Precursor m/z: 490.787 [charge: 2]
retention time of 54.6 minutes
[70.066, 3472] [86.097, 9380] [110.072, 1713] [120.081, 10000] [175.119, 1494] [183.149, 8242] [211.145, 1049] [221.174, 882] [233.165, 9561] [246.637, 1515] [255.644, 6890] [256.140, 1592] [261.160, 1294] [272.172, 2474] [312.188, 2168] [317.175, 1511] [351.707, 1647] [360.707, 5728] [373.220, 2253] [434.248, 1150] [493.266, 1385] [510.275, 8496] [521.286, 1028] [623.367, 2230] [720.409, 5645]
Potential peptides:
1) IFPIHTPR, probability 99%
Modified residues: none
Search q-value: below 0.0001
Organism: Streptococcus pneumoniae
Neutral mass: 979.559 Da
Stretches of unproven order: none
Annotation:
imm F 120.08
a2 233.17
imm L/I 86.10
y4 510.28
int. PI-CO 183.15
y4++ 255.64
y6++ 360.71
y6 720.41
imm P 70.07
y2 272.17
y3 373.22
y5 623.37
y5++ 312.19
imm H 110.07
y6-H2O++ 351.71
y4-H2O++ 246.64
y1 175.12
b2 261.16
y7++ 434.25
int. PI 211.15

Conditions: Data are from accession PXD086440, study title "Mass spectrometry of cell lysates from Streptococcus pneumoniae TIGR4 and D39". Organisms in this study: Streptococcus pneumoniae TIGR4 and Streptococcus pneumoniae D39. The protease here was trypsin. Note that the instrument was Q Exactive HF.